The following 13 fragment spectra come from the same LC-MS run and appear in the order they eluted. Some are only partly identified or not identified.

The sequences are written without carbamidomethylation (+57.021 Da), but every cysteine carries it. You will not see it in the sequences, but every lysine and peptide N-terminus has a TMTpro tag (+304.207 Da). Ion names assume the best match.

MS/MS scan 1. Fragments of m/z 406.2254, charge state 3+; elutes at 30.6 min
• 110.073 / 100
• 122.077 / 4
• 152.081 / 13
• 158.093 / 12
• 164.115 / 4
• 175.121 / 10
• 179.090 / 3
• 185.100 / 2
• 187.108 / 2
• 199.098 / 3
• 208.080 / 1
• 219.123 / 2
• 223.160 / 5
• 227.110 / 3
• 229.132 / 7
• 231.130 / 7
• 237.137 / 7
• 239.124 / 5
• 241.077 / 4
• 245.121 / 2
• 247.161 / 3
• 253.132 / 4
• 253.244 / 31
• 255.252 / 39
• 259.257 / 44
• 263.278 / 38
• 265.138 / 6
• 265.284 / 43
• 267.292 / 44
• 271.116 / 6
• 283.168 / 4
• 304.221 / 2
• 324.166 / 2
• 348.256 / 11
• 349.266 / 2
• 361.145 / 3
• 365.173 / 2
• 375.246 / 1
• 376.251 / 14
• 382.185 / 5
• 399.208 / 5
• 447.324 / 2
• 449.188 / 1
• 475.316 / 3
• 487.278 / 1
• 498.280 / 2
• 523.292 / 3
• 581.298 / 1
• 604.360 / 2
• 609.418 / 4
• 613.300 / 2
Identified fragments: y1 +R at 175.121, y3 +HS at 399.208, y4 +V at 498.280, y5 +D at 613.300, b1 +A at 376.251, b2 +V at 475.316, b3 +E at 604.360, y1-NH3 at 158.093, y2-NH3 at 245.121, y3-NH3 at 382.185, a1 at 348.256, a2 at 447.324, int(VHS) at 324.166, imm H at 110.073
Assignment: AVEDVHSR
Conf.: 70%
Lower-ranked matches: none found

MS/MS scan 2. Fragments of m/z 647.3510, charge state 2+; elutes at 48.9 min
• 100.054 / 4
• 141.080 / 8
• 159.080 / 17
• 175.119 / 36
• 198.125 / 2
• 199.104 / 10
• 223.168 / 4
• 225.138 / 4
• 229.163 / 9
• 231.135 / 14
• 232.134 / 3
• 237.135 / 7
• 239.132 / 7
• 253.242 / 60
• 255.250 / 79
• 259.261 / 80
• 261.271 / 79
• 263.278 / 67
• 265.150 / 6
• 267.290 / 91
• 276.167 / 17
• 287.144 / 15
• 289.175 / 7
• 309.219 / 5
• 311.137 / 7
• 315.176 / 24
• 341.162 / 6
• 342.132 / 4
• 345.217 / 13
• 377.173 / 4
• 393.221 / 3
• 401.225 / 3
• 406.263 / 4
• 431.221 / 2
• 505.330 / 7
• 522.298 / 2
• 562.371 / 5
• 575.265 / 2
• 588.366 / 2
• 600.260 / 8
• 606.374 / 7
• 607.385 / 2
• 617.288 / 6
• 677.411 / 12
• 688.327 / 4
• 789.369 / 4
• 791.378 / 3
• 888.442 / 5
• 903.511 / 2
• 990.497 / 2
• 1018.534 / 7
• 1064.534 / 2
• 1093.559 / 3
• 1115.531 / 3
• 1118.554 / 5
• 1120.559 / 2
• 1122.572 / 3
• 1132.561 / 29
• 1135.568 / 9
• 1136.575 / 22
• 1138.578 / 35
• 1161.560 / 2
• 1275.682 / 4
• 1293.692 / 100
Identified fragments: y1 +R at 175.119, y2 +T at 276.167, y5 +PED at 617.288, y6 +A at 688.327, y7 +T at 789.369, y8 +V at 888.442, b1 +T at 406.263, b2 +V at 505.330, b3 +T at 606.374, b4 +A at 677.411, b6 +PE at 903.511, b7 +D at 1018.534, y5-NH3 at 600.260, b3-H2O at 588.366, precursor at 1293.692
Assignment: TVTAPEDTR
Conf.: 90%
Lower-ranked matches: none found

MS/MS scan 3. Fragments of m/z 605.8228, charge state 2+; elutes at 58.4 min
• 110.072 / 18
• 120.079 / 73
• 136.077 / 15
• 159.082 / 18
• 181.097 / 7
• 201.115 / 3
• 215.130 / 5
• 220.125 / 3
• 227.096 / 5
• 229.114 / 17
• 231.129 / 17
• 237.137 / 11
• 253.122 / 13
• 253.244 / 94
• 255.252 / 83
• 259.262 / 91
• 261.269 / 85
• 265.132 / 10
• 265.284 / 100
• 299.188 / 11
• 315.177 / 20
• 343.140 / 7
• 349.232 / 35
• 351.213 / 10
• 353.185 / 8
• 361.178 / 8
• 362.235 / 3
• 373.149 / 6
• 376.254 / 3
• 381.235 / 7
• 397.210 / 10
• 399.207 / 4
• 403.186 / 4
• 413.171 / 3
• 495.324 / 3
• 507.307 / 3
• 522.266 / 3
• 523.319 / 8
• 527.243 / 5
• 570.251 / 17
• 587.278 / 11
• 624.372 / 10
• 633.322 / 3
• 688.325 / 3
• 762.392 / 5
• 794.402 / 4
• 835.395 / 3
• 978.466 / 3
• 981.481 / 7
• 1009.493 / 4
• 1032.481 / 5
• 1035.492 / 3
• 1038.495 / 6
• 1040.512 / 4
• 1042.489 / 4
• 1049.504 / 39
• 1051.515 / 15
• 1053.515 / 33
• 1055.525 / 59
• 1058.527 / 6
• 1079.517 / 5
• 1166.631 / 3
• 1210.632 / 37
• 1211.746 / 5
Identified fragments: y5 at 587.278, y6 +T at 688.325, y7 +F at 835.395, b1 +A at 376.254, b2 +F at 523.319, b3 +T at 624.372, y5-NH3 at 570.251, a2 at 495.324, precursor at 1210.632, imm F at 120.079
Assignment: AFTPEGER
Conf.: 50%
Lower-ranked matches: none found

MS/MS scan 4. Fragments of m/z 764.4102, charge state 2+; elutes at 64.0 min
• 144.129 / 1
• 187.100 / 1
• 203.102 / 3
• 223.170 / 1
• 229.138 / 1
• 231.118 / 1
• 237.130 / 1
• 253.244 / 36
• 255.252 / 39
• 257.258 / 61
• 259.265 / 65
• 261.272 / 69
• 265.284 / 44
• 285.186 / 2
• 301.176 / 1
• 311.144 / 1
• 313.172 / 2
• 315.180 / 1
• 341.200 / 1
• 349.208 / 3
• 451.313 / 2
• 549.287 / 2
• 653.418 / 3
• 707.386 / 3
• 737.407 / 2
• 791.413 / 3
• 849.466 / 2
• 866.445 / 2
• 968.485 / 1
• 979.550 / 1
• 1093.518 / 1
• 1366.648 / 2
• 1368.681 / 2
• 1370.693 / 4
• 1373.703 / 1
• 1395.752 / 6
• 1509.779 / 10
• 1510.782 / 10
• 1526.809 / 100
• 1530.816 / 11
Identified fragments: y4 at 737.407, y5 +E at 866.445, y6 +L at 979.550, b2 +ED at 549.287, b4 +LE at 791.413, b7 +GKD at 1395.752
Assignment: EDLEGKDN
Conf.: 65%
Lower-ranked matches: none found

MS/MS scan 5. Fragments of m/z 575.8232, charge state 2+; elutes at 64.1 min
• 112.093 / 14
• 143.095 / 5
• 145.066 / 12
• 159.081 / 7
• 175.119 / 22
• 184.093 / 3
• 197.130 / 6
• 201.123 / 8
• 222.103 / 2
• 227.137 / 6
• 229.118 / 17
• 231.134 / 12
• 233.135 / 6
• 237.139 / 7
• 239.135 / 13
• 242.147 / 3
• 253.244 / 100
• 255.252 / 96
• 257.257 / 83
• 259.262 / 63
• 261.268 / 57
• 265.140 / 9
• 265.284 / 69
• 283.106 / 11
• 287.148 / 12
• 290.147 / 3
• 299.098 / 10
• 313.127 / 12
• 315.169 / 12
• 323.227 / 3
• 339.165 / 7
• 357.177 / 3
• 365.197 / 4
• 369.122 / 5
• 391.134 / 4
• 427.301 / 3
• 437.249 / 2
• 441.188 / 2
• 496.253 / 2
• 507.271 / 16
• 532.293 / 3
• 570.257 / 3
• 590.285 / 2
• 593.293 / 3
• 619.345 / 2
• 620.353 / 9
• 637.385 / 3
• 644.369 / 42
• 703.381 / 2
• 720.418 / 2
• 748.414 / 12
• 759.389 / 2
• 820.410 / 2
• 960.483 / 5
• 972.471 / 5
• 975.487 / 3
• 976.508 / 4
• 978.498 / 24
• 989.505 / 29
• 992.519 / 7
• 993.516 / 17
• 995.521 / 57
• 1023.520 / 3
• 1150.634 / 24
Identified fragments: y1 +R at 175.119, y2 +D at 290.147, y5 +LQL at 644.369, y6 +D at 759.389, b2 +SD at 507.271, b3 +L at 620.353, b4 +Q at 748.414, b6 +LD at 976.508, a4 at 720.418, precursor at 1150.634
Assignment: SDLQLDR
Conf.: 75%
Lower-ranked matches: none found

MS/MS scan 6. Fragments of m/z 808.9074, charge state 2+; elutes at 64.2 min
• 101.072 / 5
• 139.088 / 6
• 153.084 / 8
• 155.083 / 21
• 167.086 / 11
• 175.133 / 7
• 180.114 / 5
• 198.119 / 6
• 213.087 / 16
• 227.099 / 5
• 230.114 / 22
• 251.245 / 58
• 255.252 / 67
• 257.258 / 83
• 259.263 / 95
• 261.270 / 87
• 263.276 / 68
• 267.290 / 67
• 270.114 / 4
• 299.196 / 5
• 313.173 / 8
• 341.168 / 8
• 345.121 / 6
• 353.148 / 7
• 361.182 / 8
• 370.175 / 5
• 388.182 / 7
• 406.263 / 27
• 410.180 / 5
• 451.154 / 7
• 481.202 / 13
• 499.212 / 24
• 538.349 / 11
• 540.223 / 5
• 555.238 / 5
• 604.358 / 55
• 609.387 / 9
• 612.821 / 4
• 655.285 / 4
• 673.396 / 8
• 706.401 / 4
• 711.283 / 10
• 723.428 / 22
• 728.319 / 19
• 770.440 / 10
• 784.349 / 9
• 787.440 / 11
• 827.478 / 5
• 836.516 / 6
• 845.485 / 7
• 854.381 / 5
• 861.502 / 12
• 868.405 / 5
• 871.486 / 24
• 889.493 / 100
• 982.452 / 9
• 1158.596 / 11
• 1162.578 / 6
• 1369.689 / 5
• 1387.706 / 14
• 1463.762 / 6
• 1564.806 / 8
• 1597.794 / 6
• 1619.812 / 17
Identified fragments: y2 +PN at 230.114, y7 at 728.319, b1 +T at 406.263, b3 +PT at 604.358, b6 +PST at 889.493, b9 +PGD at 1158.596, b11 +TQ at 1387.706, y2-NH3 at 213.087, y7-NH3 at 711.283, b5-H2O at 770.440, b6-H2O at 871.486, b11-H2O at 1369.689, a6 at 861.502, int(PGDTQ) at 499.212, int(PSTPGD) at 555.238, imm Q at 101.072
Assignment: TPTPSTPGDTQPN
Conf.: 75%
Lower-ranked matches: none found

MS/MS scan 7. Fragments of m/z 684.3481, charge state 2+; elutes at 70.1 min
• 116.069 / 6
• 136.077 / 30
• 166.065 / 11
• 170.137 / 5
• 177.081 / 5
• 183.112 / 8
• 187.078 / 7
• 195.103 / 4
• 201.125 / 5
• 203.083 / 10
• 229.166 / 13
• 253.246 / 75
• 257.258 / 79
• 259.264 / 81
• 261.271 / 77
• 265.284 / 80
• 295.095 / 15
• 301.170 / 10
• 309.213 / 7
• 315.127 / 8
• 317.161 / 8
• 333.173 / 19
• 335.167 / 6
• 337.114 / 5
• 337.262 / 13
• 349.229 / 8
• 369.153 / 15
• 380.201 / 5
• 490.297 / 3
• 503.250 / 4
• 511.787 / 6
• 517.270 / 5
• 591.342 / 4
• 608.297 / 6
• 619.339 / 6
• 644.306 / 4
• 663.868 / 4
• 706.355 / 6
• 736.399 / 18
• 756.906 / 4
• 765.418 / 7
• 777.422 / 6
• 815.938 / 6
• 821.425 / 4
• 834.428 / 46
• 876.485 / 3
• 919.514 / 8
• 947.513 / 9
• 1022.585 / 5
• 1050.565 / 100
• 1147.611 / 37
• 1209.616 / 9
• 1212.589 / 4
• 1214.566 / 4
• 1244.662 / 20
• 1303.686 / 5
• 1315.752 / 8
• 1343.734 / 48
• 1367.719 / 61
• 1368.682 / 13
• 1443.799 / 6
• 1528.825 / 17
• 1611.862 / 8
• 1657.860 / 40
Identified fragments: nothing assigned
Assignment: no peptide assigned

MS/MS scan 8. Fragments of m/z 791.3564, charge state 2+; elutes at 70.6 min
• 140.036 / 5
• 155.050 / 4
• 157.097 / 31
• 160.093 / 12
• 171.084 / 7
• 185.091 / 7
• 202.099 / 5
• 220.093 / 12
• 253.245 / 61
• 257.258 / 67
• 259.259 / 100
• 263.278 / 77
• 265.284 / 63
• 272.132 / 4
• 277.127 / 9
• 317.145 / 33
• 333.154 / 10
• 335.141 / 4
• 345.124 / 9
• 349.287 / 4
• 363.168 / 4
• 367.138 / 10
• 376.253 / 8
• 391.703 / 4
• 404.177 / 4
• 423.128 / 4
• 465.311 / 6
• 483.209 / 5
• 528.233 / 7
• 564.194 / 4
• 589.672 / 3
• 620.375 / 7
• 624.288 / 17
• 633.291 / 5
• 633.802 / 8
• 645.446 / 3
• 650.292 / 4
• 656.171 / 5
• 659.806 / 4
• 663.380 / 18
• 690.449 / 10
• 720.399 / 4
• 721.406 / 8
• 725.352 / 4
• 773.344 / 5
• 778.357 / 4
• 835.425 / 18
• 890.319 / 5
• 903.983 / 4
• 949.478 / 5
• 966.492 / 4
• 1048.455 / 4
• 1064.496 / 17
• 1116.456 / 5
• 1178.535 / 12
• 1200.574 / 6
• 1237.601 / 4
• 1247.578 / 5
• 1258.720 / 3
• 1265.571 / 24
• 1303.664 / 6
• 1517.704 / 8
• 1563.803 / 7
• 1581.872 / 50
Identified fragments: y2 +SN at 220.093, y3 +P at 317.145, y4 +S at 404.177, b1 +A at 376.253, b3 +TW at 663.380, b4 +G at 720.399, b5 +D at 835.425, b7 +GG at 949.478, b8 +D at 1064.496, b9 +N at 1178.535, b10 +S at 1265.571
Assignment: ATWGDGGDNSPSN
Conf.: 99%
Lower-ranked matches: none found

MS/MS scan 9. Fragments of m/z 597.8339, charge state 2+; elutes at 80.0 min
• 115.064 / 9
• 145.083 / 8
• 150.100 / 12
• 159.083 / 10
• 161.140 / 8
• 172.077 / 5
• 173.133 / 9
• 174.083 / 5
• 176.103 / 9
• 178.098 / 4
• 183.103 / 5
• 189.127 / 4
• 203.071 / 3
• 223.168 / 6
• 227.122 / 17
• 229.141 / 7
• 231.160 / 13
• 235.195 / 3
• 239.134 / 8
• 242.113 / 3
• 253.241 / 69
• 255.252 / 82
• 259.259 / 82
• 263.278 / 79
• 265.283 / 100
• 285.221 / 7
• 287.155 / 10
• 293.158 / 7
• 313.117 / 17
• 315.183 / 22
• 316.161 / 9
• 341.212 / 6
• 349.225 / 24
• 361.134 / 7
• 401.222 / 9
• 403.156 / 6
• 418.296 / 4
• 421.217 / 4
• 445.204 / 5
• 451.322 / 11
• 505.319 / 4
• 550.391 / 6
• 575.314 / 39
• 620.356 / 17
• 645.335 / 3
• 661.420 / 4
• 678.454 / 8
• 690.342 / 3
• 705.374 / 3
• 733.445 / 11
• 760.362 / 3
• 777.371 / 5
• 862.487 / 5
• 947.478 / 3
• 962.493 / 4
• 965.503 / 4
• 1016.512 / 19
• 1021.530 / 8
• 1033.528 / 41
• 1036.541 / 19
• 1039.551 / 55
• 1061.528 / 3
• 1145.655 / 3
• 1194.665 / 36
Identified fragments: y5 at 575.314, y6 +D at 690.342, y7 +S at 777.371, b1 +L at 418.296, b3 +SD at 620.356, b4 +L at 733.445, b5 +E at 862.487, y3-NH3 at 316.161, y4-NH3 at 445.204, precursor at 1194.665
Assignment: LSDLESAR
Conf.: 80%
Lower-ranked matches: none found

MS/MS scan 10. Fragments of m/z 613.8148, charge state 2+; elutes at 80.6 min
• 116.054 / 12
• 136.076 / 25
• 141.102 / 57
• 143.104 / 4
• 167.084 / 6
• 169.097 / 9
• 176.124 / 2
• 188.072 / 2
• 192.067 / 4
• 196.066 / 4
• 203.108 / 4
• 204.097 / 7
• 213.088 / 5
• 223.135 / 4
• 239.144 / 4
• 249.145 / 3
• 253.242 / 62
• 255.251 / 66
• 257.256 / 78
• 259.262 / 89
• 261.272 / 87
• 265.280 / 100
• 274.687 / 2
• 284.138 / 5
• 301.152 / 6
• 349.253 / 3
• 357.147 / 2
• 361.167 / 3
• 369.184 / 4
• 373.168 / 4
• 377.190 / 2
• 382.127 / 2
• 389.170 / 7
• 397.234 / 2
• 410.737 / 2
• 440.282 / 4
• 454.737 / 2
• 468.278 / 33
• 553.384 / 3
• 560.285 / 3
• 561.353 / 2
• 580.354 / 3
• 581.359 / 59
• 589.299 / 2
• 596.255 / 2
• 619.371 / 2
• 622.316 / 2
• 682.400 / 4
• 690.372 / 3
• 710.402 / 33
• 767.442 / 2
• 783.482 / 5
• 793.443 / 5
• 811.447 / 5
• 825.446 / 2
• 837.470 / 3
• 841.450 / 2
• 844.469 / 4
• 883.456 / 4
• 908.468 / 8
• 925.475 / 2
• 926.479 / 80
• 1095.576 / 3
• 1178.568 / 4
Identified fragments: y2 +AN at 204.097, y3 +P at 301.152, b1 +Y at 468.278, b2 +I at 581.359, b3 +E at 710.402, b4 +T at 811.447, b5 +D at 926.479, b4-H2O at 793.443, b5-H2O at 908.468, a1 at 440.282, a3 at 682.400, imm Y at 136.076
Assignment: YIETDPAN
Conf.: 98%
Lower-ranked matches: none found

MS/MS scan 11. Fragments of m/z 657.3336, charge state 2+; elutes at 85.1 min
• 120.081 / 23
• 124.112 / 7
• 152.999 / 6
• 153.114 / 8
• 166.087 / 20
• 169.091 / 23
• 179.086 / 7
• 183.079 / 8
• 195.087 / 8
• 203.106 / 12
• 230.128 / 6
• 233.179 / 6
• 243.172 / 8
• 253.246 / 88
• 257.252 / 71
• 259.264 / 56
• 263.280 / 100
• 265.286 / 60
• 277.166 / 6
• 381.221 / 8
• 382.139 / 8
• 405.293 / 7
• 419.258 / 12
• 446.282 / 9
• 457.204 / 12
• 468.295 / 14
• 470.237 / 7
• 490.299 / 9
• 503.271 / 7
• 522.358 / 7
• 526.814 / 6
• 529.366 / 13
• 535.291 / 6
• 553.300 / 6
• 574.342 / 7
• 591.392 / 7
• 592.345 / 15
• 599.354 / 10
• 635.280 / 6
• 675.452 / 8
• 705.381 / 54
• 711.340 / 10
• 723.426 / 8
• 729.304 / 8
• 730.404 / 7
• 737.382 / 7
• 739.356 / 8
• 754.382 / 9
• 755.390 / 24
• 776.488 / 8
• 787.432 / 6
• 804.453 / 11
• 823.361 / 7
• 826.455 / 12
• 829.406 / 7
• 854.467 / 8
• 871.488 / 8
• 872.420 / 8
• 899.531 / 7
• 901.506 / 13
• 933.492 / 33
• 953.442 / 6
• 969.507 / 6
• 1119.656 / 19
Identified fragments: y1 +F at 166.087, b1 +N at 419.258, b2 +A at 490.299, b4 +TN at 705.381, b5 +V at 804.453, b6 +E at 933.492, b5-NH3 at 787.432, imm F at 120.081
Assignment: NATNVEQSF
Conf.: 99%
Lower-ranked matches: none found

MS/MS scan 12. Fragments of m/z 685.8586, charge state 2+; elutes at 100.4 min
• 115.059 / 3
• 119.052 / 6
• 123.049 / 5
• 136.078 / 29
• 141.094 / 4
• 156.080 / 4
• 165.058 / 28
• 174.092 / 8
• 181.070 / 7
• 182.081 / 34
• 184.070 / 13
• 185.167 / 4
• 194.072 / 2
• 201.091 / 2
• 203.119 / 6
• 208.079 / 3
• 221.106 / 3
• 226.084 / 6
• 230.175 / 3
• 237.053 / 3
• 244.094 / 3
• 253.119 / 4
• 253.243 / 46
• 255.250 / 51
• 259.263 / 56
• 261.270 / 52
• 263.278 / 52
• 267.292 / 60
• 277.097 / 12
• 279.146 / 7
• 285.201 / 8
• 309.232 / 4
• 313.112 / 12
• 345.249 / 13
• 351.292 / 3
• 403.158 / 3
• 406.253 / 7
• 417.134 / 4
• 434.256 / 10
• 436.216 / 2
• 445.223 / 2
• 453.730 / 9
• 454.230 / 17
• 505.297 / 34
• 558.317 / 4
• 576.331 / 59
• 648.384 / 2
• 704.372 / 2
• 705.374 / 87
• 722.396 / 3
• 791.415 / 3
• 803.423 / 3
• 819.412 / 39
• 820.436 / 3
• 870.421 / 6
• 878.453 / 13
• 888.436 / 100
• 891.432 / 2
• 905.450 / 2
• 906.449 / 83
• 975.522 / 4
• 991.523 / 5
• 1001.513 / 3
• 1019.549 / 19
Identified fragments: y1 +Y at 182.081, y2 +A at 253.119, b1 +E at 434.256, b2 +A at 505.297, b3 +A at 576.331, b4 +E at 705.374, b5 +N at 819.412, b6 +S at 906.449, b7 +L at 1019.549, b3-H2O at 558.317, b6-H2O at 888.436, b7-H2O at 1001.513, a6 at 878.453, int(EN-H2O) at 226.084, int(EN) at 244.094, imm Y at 136.078
Assignment: EAAENSLVAY
Conf.: 99%
Lower-ranked matches: none found

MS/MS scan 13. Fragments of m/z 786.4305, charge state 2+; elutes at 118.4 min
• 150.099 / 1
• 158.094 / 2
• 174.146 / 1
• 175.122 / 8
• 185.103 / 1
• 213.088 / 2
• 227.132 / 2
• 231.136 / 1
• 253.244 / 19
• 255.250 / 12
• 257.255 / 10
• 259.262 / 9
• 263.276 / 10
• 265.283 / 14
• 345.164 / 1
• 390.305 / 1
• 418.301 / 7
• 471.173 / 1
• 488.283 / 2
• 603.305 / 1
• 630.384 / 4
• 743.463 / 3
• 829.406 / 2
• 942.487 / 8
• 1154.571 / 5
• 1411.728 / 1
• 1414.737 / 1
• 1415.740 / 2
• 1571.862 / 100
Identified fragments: y1 +R at 175.122, y4 +ELA at 488.283, y5 +D at 603.305, y7 +PE at 829.406, y8 +L at 942.487, y10 +PD at 1154.571, b1 +L at 418.301, b3 +PD at 630.384, b4 +L at 743.463, y1-NH3 at 158.094, a1 at 390.305, precursor at 1571.862
Assignment: LPDLPEDELAR
Conf.: 99%
Lower-ranked matches: none found

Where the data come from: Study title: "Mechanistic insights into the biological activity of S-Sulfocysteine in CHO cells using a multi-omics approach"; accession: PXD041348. The sample under study is from Cricetulus griseus. Conditions of this sample: run type: fraction series; strain: CHO-K1 GS; material: cells; extract: tryptic peptides, high pH reversed-phase fraction; fraction: fraction 1. Proteolytic enzyme: trypsin. What were the spectra measured on? timsTOF Pro.